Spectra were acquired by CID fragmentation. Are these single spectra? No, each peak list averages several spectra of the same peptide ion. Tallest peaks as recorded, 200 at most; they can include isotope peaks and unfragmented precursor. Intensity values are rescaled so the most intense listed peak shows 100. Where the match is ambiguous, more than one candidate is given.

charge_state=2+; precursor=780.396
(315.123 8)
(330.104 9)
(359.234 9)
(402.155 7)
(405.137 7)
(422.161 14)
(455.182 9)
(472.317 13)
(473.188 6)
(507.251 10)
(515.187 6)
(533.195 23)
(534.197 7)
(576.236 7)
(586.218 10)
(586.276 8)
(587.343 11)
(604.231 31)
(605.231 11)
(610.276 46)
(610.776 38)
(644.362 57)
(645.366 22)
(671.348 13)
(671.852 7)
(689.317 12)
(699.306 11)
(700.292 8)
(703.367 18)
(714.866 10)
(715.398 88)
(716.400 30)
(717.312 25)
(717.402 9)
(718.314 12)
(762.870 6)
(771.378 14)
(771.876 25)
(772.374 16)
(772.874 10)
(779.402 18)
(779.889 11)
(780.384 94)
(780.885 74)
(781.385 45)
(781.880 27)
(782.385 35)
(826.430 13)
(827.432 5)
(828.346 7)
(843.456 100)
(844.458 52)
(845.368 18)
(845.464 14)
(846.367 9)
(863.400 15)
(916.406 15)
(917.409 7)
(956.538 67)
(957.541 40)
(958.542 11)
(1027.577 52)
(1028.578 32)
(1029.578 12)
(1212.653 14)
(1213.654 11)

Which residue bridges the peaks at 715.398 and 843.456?
The gap comes to 128.058. The residue that fits is glutamine (Q), residue mass 128.059.

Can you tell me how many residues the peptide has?
Number of residues: 15.

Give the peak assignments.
{"359.234": "y3", "472.317": "y4", "587.343": "y5", "644.362": "y6", "715.398": "y7", "843.456": "y8", "956.538": "y9", "1027.577": "y10", "1212.653": "y12", "671.348": "y13++", "714.866": "y14++", "405.137": "b4", "533.195": "b5", "604.231": "b6", "717.312": "b7", "845.368": "b8", "916.406": "b9", "826.430": "y8-NH3", "330.104": "b3-H2O", "515.187": "b5-H2O", "586.218": "b6-H2O", "699.306": "b7-H2O", "700.292": "b7-NH3", "828.346": "b8-NH3", "576.236": "a6", "689.317": "a7", "771.378": "precursor-H2O++", "771.876": "precursor-NH3++", "780.384": "precursor++", "315.123": "internal EGQ", "402.155": "internal SEGQ", "534.197": "b5 M+1", "605.231": "b6 M+1", "645.366": "y6 M+1", "671.852": "y13++ M+1", "716.400": "y7 M+1", "717.402": "y7 M+2", "718.314": "b7 M+1", "772.374": "precursor-NH3++ M+1", "772.874": "precursor-NH3++ M+2", "780.885": "precursor++ M+1", "781.385": "precursor++ M+2", "781.880": "precursor++ M+3", "827.432": "y8-NH3 M+1", "844.458": "y8 M+1", "845.464": "y8 M+2", "846.367": "b8 M+1", "917.409": "b9 M+1", "957.541": "y9 M+1", "958.542": "y9 M+2", "1028.578": "y10 M+1", "1029.578": "y10 M+2", "1213.654": "y12 M+1"}

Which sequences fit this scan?
MSEGQALQAGDLIAR [almost certain, 99%]